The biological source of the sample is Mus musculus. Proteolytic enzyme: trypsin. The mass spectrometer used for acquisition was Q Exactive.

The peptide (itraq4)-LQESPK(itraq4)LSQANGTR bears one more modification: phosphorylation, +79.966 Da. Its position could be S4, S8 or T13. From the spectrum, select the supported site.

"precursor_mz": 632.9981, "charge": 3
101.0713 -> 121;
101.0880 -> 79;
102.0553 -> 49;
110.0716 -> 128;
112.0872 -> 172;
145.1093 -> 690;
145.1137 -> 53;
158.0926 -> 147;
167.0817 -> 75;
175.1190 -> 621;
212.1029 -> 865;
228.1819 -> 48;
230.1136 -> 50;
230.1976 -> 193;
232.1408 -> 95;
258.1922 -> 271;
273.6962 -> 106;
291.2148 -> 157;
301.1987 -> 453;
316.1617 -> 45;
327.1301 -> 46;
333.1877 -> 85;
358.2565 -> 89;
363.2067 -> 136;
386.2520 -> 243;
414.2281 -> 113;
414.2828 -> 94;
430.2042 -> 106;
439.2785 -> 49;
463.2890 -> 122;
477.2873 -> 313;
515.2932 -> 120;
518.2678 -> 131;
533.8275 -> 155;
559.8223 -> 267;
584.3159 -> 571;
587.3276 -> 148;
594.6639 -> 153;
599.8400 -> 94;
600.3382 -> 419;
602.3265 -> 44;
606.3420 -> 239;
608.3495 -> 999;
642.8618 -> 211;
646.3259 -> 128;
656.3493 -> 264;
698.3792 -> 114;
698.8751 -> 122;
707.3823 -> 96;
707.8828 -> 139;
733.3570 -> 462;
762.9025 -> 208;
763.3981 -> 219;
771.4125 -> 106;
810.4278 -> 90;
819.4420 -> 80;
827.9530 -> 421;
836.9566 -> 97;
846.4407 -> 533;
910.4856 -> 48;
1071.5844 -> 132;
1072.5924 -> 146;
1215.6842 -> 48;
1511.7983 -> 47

Modification at S4 explains y10++ at 608.3495, y7 at 733.3570 and y8 at 846.4407; modification at S8 does not. What is seen for y10++ at 608.3495, y7 at 733.3570 and y8 at 846.4407 fits S4 and does not fit T13. The site turns out to be S4: (itraq4)-LQES(ph)PK(itraq4)LSQANGTR.

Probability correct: 0.99
Ions assigned: 175.1190 (y1); 333.1877 (y3); 518.2678 (y5); 646.3259 (y6); 733.3570 (y7); 846.4407 (y8); 559.8223 (y9++); 1215.6842 (y10); 608.3495 (y10++); 258.1922 (b1); 386.2520 (b2); 515.2932 (b3); 158.0926 (y1-NH3); 316.1617 (y3-NH3); 430.2042 (y4-NH3); 599.8400 (y10-NH3++); 642.8618 (y11-H3PO4++); 707.3823 (y12-H3PO4++); 771.4125 (y13-H3PO4++); 584.3159 (b4-H3PO4); 477.2873 (b6-H3PO4++); 533.8275 (b7-H3PO4++); 230.1976 (a1); 358.2565 (a2); 600.3382 (prec-H3PO4+++); 101.0713 (imm. Q); 102.0553 (imm. E); 112.0872 (imm. R-NH3); 145.1093 (whole tag); 707.8828 (y12-H3PO4++ M+1)